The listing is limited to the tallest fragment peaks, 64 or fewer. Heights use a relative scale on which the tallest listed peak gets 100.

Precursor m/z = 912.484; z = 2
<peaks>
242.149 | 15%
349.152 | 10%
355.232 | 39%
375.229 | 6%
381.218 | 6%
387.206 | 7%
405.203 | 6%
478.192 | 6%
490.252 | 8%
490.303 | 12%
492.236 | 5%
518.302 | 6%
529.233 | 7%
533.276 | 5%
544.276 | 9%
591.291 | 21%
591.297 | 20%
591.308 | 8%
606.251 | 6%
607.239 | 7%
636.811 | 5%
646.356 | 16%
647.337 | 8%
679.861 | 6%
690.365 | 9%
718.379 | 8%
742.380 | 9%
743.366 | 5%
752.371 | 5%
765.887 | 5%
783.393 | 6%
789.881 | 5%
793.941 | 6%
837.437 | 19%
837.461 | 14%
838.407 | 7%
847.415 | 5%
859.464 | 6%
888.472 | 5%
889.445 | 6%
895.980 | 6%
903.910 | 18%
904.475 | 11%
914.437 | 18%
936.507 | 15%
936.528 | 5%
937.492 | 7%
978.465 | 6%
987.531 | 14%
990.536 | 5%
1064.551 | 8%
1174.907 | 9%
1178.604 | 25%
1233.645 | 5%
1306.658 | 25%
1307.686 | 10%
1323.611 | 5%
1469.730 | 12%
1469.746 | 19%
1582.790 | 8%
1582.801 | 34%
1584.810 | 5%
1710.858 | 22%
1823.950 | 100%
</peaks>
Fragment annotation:
375.229 → y3 +EVK
490.252 → y4 +D
591.297 → y5 +T
690.365 → y6 +V
837.437 → y7 +F
936.507 → y8 +V
1064.551 → y9 +Q
1178.604 → y10 +N
1306.658 → y11 +Q
1469.730 → y12 +Y
1582.801 → y13 +L
1710.858 → y14 +Q
242.149 → b2 +IQ
355.232 → b3 +L
518.302 → b4 +Y
646.356 → b5 +Q
888.472 → b7 +NQ
987.531 → b8 +V
1233.645 → b10 +FV
783.393 → y13-NH3++
847.415 → y14-NH3++
742.380 → b6-H2O
743.366 → b6-NH3
490.303 → a4
1823.950 → precursor
533.276 → internal-QLYQ
Peptide: IQLYQNQVFVTDEVK
Conf.: 0.99
Elemental formula: C83H130N20O26
Explained intensity: 59%
Bond coverage: 12 of 14
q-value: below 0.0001

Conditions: This one is from Chryseobacterium nematophagum. Sample conditions: material: culture supernatant (secreted proteins); genotype: wild type; time: overnight culture; extract: TCA precipitation. The proteins underwent trypsin digestion. Acquisition was done on timsTOF HT.